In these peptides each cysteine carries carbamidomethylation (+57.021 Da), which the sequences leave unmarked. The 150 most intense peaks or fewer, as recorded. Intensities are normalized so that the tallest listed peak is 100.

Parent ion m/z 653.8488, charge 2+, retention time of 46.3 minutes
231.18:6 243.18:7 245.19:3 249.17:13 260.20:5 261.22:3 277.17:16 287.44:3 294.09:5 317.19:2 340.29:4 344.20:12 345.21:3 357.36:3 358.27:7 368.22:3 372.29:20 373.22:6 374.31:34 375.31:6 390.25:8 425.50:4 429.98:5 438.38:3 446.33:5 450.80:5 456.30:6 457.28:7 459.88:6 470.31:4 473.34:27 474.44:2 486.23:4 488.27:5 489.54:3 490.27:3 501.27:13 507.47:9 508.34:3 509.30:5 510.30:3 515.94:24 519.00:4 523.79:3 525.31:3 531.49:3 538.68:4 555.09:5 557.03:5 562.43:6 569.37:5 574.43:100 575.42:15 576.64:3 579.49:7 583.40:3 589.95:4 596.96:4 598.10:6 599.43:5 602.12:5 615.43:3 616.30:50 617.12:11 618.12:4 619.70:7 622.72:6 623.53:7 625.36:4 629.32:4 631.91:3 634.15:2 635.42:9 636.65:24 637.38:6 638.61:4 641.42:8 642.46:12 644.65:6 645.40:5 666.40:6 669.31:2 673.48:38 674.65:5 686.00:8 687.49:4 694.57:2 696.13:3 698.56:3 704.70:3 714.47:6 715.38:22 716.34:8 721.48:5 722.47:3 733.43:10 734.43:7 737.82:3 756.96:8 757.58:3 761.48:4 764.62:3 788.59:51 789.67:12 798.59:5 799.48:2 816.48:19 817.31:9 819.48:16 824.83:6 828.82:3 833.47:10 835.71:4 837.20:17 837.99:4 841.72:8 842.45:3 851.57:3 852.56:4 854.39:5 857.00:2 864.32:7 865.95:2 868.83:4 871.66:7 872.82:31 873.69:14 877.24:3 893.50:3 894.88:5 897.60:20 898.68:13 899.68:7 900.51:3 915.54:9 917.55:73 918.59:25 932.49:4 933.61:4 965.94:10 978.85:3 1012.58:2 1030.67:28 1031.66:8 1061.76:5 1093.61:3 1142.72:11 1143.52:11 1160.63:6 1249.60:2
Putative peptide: EFIEDVTVNIK (prob. 0.99)
Modified residues: none
Formula: C59H95N13O20
Bonds covered: 7 of 10
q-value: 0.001
Protein: Uncharacterized protein (ACA1_036220, L8HDU4)
Location: 16-26
Protein's organism: Acanthamoeba castellanii
Precursor neutral mass: 1305.683 Da
What each peak is: [(243.18, "y2-NH3"), (249.17, "a2"), (277.17, "b2"), (372.29, "b3-H2O"), (373.22, "b3-H2O iso1"), (374.31, "y3"), (375.31, "y3 iso1"), (390.25, "b3"), (456.30, "y4-NH3"), (473.34, "y4"), (474.44, "y4 iso1"), (501.27, "b4-H2O"), (515.94, "y9 2+"), (574.43, "y5"), (575.42, "y5 iso1"), (616.30, "b5-H2O"), (617.12, "b5-H2O iso1"), (673.48, "y6"), (674.65, "y6 iso1"), (715.38, "b6-H2O"), (716.34, "b6-H2O iso1"), (733.43, "b6"), (788.59, "y7"), (789.67, "y7 iso1"), (816.48, "b7-H2O"), (817.31, "b7-H2O iso1"), (915.54, "b8-H2O"), (917.55, "y8"), (918.59, "y8 iso1"), (1012.58, "y9-H2O"), (1030.67, "y9"), (1031.66, "y9 iso1"), (1142.72, "b10-H2O"), (1143.52, "b10-NH3")]

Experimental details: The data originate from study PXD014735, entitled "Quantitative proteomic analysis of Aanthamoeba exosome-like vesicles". The sample material stems from Acanthamoeba castellanii. Sample conditions: strain: ATCC 30010; material: extracellular vesicles from culture supernatant; medium: PYG medium (proteose peptone yeast extract glucose); extract: exosome-like vesicle protein, trypsin digest, desalted. Protease used: trypsin. Peptides were fragmented with CID and the spectra were recorded on LTQ Orbitrap. Fragment m/z values are accurate only to about 0.5.